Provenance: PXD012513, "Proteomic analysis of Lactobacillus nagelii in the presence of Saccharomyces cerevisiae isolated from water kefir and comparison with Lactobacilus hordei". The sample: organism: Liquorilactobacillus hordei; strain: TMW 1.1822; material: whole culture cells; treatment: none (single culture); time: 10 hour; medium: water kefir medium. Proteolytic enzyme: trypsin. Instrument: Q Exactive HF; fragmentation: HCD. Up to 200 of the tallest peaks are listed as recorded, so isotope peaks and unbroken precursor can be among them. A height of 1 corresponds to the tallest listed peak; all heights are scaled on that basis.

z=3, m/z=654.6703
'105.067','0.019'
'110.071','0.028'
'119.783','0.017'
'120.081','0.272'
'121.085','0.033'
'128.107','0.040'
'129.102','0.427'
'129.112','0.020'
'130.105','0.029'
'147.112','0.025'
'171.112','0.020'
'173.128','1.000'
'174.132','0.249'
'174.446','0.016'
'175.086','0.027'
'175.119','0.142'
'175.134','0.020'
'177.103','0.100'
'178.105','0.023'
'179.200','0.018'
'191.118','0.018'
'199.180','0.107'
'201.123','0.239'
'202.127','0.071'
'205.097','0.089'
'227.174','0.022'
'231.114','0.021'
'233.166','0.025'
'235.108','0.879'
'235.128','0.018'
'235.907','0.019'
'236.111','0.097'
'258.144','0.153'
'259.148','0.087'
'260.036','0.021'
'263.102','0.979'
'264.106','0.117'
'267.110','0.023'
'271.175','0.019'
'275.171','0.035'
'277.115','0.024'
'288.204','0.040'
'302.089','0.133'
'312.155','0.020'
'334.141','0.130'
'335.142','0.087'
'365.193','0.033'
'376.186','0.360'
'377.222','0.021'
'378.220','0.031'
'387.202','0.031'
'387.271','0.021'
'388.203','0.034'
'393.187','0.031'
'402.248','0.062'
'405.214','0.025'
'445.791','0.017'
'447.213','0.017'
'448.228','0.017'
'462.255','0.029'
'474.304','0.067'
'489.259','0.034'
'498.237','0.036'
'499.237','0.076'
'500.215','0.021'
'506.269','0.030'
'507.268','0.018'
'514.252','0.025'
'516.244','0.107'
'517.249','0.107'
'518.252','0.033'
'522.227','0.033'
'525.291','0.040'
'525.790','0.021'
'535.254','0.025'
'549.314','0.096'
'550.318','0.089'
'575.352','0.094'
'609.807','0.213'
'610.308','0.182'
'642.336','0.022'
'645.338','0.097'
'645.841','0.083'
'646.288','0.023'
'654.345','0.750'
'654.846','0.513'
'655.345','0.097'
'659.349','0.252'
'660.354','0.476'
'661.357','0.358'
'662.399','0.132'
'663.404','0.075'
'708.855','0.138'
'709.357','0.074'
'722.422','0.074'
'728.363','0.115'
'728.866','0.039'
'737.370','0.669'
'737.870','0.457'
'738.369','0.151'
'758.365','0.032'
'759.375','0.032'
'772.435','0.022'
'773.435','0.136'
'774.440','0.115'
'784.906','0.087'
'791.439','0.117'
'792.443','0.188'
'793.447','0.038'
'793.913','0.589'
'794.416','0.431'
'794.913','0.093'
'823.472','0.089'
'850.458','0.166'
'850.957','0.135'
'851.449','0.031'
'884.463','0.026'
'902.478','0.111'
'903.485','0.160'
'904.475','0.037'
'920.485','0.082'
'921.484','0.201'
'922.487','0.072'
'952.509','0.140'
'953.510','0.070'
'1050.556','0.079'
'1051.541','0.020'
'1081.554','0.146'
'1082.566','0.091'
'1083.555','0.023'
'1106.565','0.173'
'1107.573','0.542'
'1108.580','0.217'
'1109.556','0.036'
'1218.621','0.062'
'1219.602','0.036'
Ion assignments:
110.071 H immonium
120.081 F immonium
121.085 F immonium 13C
129.112 R immonium
171.112 internal-LG
175.119 y1
199.180 internal-IL-CO
227.174 internal-IL
235.108 a2
236.111 a2 13C
263.102 b2
264.106 b2 13C
267.110 internal-HE
271.175 y2-NH3
288.204 y2
376.186 b3
387.271 y3
393.187 internal-GPTH
474.304 y4
575.352 y5
609.807 y10++
610.308 y10++ 13C
708.855 y12++
709.357 y12++ 13C
722.422 y6
728.363 y13-H2O++
728.866 y13-H2O++ 13C
737.370 y13++
737.870 y13++ 13C
738.369 y13++ 13C2
784.906 y14-H2O++
793.913 y14++
794.416 y14++ 13C
794.913 y14++ 13C2
823.472 y7
850.458 y15++
850.957 y15++ 13C
952.509 y8
953.510 y8 13C
1081.554 y9
1082.566 y9 13C
1218.621 y10
Match: DFILGPTHEETFTSVIR
Confidence: 0.99
Could also be: none
PTMs: none
Precursor mass error: -0.2 ppm
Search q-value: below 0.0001
From protein: Proline--tRNA ligase (proS, A0A3Q8C9P8)
Observed mass: 1960.989 Da
Order not fixed by the main ion series: D1-F2, P6-T7